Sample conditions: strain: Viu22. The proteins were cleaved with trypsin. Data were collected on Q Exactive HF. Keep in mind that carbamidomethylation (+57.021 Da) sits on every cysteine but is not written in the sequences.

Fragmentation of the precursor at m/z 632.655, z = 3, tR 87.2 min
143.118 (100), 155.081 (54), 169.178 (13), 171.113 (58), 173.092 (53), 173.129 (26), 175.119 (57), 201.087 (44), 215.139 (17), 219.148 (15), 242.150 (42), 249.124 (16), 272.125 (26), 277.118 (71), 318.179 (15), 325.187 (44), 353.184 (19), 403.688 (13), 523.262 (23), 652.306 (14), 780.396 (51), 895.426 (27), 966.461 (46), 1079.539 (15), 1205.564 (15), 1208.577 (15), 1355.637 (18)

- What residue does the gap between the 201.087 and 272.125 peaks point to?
  The distance between the peaks is 71.038, which fits the residue mass of alanine (A), 71.037.

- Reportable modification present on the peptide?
  No, there is none to report.

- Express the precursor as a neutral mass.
  In daltons, 1894.943, from (m/z − 1.00728) × 3.

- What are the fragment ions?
  175.12 -> y1, 523.26 -> y5, 652.31 -> y6, 780.40 -> y7, 895.43 -> y8, 966.46 -> y9, 1079.54 -> y10, 1208.58 -> y11, 1355.64 -> y12, 201.09 -> b2, 272.13 -> b3, 353.18 -> b4-H2O, 173.09 -> a2, 143.12 -> int(AV-CO), 171.11 -> int(AV), 242.15 -> int(AAV), 249.12 -> int(FE-CO), 277.12 -> int(FE), 318.18 -> int(AVF)

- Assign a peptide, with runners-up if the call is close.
  EAAVAVFEIADKESGFGR
Posterior probability: 99%

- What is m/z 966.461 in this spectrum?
  Ion: y9. m/z: 966.461. Corresponds to the last 9 residues (ADKESGFGR), charge 1+.

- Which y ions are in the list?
  y1, y5, y6, y7, y8, y9, y10, y11 and y12.

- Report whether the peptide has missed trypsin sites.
  Count: 1. Location: after K12.